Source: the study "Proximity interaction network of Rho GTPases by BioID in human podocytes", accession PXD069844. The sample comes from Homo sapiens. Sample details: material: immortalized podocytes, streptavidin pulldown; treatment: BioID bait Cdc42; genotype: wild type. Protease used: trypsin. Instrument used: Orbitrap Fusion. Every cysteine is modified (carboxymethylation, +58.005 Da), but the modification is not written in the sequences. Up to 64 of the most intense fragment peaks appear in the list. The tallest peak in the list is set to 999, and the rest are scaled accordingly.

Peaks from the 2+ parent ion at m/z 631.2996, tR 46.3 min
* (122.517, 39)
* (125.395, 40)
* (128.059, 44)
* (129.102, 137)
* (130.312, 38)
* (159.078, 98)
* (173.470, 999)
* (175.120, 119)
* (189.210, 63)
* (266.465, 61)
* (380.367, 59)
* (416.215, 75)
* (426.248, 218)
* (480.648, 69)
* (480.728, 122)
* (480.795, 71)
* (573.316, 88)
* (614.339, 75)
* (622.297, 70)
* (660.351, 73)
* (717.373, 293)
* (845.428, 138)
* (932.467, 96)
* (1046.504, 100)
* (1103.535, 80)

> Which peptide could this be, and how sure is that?
TGGGGSQGSFPGPR
Reliability: 99%
Not ruled out: none in contention

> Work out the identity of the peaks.
y7 717.373, y4 426.248, y8 845.428, y1 175.120, y11 1046.504, b2 159.078, y9 932.467, y5 573.316, y12 1103.535, y6 660.351, precursor-H2O^2 622.297